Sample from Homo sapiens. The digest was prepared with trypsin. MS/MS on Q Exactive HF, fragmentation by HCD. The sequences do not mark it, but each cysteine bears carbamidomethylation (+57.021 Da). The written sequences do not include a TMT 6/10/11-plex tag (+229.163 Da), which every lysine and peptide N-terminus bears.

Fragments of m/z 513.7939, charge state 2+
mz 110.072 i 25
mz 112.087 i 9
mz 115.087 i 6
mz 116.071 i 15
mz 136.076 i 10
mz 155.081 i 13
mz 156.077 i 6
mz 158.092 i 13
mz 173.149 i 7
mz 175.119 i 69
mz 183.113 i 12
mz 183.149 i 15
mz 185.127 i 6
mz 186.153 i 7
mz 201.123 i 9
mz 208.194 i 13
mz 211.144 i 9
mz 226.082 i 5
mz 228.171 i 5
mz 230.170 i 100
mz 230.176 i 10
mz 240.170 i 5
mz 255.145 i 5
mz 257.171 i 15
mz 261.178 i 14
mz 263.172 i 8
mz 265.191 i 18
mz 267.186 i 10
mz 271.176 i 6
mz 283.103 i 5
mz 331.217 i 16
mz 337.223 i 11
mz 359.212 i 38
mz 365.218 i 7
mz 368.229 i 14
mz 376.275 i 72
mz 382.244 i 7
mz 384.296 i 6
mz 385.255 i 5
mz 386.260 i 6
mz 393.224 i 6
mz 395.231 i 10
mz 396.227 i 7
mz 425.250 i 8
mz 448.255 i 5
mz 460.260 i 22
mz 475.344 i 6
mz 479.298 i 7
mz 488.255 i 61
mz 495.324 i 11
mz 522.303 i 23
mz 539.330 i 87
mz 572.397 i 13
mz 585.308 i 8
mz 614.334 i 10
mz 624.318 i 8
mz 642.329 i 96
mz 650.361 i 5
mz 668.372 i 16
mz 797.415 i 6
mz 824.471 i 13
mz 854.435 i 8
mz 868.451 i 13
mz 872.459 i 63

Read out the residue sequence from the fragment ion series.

Neutral mass 1025.573 Da (precursor m/z 513.7939, 2+).

y ladder (C-terminus first), start = water + proton (19.018):
y1 175.119: +156.101 = R
y3 385.255: +210.136 = a mass that would fit L/I + P
y5 539.330: +154.075 = a mass that would fit G + P
y6 668.372: +129.042 = E
Gap between the last y ion and the whole peptide (MH+): 358.21 = E with the terminal +229.16

b fragments, read from the N-terminus, starting with one proton (1.007):
b1 359.212: +358.205 = E with the terminal +229.16
b2 488.255: +129.043 = E
b3 585.308: +97.053 = P
b4 642.329: +57.021 = G
Gap from the last b ion to MH+ - H2O: 366.24 = a gap that this step does not resolve

Together the steps give EEPG[210.136 Da]R, with each open stretch written as its mass.

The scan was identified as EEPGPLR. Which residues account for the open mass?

210.136: PL, 210.137 by calculation
The whole peptide comes to 1025.571 Da, against 1025.573 measured.

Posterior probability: 0.99
Ions assigned: tag ion (230.170), b4+ (642.329), y5+ (539.330), y1+ (175.119), b2+ (488.255), b1+ (359.212), y5-NH3+ (522.303), a2+ (460.260), y6+ (668.372), a1+ (331.217), int PL-CO (183.149), y3-NH3+ (368.229), int PG (155.081), y1-NH3+ (158.092), a4+ (614.334), int PL (211.144), immonium R-NH3 (112.087), b4-H2O+ (624.318), b3+ (585.308), y4-NH3+ (425.250), int PGPL (365.218), y2-NH3+ (271.176), y6-H2O+ (650.361), y3+ (385.255)